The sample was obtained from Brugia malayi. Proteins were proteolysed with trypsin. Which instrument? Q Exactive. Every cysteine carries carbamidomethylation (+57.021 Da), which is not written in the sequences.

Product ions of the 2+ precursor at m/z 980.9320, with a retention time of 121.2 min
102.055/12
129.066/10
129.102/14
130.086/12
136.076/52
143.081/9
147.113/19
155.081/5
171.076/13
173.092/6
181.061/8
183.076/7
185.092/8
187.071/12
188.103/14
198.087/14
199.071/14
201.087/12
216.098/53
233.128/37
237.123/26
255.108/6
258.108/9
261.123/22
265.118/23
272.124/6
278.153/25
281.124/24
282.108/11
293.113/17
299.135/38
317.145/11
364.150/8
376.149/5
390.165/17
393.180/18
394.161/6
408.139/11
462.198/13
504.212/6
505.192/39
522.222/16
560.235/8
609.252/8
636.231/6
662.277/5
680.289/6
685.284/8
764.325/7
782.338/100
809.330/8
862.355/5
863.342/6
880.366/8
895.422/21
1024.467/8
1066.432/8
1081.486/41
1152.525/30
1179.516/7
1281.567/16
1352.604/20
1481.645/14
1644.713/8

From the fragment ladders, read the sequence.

The precursor ion (m/z 980.9320, charge 2+) has a neutral mass of 1959.849 Da.

Start at 19.018 (water plus a proton) and follow the y series from the C-terminus:
y1 147.113: +128.095 = K
y2 278.153: +131.040 = M
y3 393.180: +115.027 = D
y4 522.222: +129.042 = E
y5 685.284: +163.062 = Y
y6 782.338: +97.054 = P
y7 895.422: +113.084 = L/I
y8 1024.467: +129.045 = E
y9 1081.486: +57.019 = G
y10 1152.525: +71.039 = A
y11 1281.567: +129.042 = E
y12 1352.604: +71.037 = A
y13 1481.645: +129.041 = E
y14 1644.713: +163.068 = Y
The gap from the last y ion to the whole peptide (MH+) is 316.14, which corresponds to a mass that would fit C(+57.02) + R

Series: b; read from: N-terminus; start: a proton (1.007):
b2 216.098: +215.091 = a mass that would fit N + T, or Q + S
b3 317.145: +101.047 = T
b5 609.252: +292.107 = a mass that would fit E + Y
b6 680.289: +71.037 = A
b7 809.330: +129.041 = E
b8 880.366: +71.036 = A
b 1066.432: +186.066 = a mass that would fit W, or A + D, or E + G
b 1179.516: +113.084 = L/I

Sequence with mass gaps: <215.091>TYEAEAGELPYEDMK. Each L may be isoleucine.

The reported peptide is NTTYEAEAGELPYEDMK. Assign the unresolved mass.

215.091: NT, 215.091 by calculation
Calculated mass 1959.841 Da; observed 1959.849 Da.

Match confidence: 99%
Fragment ions:
102.055  Imm-E
129.066  internal AG
129.102  y1-H2O
130.086  y1-NH3
136.076  Imm-Y
147.113  y1
173.092  internal EA-CO
183.076  internal EA-H2O
187.071  internal GE
188.103  a2
198.087  b2-H2O
199.071  b2-NH3
201.087  internal EA
216.098  b2
237.123  internal TY-CO
258.108  internal EAG
261.123  y2-NH3
265.118  internal TY
272.124  internal AEA
278.153  y2
293.113  internal YE
299.135  b3-H2O
317.145  b3
364.150  internal YEA
376.149  y3-NH3
390.165  internal PYE
393.180  y3
394.161  internal TYE
408.139  internal YED
462.198  b4-H2O
504.212  y4-H2O
505.192  y4-NH3
522.222  y4
609.252  b5
636.231  internal PYEDM
662.277  b6-H2O
680.289  b6
685.284  y5
764.325  y6-H2O
782.338  y6
809.330  b7
862.355  b8-H2O
863.342  b8-NH3
880.366  b8
895.422  y7
1024.467  y8
1066.432  b10
1081.486  y9
1152.525  y10
1179.516  b11
1281.567  y11
1352.604  y12
1481.645  y13
1644.713  y14